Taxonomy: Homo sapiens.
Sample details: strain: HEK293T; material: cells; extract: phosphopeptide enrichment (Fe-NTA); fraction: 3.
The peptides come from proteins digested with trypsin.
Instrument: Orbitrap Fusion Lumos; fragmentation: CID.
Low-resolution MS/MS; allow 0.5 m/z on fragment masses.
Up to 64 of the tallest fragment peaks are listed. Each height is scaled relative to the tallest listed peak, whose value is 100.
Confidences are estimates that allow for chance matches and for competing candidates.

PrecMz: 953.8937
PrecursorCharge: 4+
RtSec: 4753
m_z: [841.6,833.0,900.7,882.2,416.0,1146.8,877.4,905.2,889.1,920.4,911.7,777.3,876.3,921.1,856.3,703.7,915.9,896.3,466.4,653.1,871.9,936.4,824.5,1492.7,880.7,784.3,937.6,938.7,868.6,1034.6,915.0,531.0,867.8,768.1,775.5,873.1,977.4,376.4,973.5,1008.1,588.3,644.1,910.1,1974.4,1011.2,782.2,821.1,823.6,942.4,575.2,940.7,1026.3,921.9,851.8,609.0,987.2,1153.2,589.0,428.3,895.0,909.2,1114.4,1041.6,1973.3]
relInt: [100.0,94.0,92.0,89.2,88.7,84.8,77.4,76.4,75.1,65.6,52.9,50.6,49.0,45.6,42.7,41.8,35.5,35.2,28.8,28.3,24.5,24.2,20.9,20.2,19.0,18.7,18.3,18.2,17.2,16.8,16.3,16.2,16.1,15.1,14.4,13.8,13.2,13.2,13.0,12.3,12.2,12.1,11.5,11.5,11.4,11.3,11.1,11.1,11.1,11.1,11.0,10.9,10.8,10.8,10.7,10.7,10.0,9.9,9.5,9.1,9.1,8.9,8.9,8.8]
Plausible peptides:
  (tmt)-VVFS(ph)S(ph)DES(ph)S(ph)EEDLSAEM(ox)TEDETPK(tmt)K(tmt) - 0.90
Calculated mass: 3811.5611 Da
Precursor mass error: -4.0 ppm
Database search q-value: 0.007
From protein: Condensin complex subunit 1 (NCAPD2, Q15021)
Position in protein: 1363-1387
Neutral mass: 3811.546 Da
Order taken from the database: V1-V2, D6-E7, S8-E11, P23-K24
Matched peaks:
mz,ion
376.4,y1
416.0,y3^2+
428.3,b2
466.4,y4^2+
531.0,y5^2+
575.2,b3
588.3,y6^2+
653.1,y7^2+
703.7,y8^2+
777.3,y9^2+
841.6,y10^2+
877.4,y11^2+
882.2,b12-H3PO4^2+
909.2,b5
920.4,y12^2+
977.4,y13^2+
987.2,b13^2+
1034.6,y14^2+
1153.2,b7